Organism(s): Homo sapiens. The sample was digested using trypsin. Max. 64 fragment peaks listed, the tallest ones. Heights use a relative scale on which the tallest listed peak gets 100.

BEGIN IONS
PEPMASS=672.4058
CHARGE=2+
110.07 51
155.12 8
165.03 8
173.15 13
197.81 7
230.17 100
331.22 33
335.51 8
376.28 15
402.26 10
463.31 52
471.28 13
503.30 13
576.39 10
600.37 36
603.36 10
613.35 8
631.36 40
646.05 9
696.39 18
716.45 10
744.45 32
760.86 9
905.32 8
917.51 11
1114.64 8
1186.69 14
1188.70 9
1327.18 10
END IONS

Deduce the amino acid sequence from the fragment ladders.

The 2+ precursor at m/z 672.4058 corresponds to a neutral mass of 1342.797 Da.

For the y series, read from the C-terminus and start from water plus a proton (19.018):
y1 376.28: +357.26 = K(+229.16)
y2 463.31: +87.03 = S
y3 600.37: +137.06 = H
MH+ minus the last y ion: 743.43 = a gap, not read here

b ladder, read from the N-terminal end, beginning with a proton (1.007):
b1 331.22: +330.21 = T with the terminal +229.16
b2 402.26: +71.04 = A
b3 503.30: +101.04 = T
b4 631.36: +128.06 = Q
b5 744.45: +113.09 = L/I
The whole peptide (MH+ - H2O) lies 581.34 above the last b ion, matching a gap, not read here

With a calculated mass of 1342.797 Da, [+229.1629]-TATQLHSK[+229.1629] is the matched peptide. The steps do not tell L from I, so the letters chosen there are not shown by the ladders.

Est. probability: 99%
Fragment matches: 110.07 H immonium, 230.17 whole tag, 331.22 b1, 376.28 y1, 402.26 b2, 463.31 y2, 503.30 b3, 600.37 y3, 613.35 b4-H2O, 631.36 b4, 716.45 a5, 744.45 b5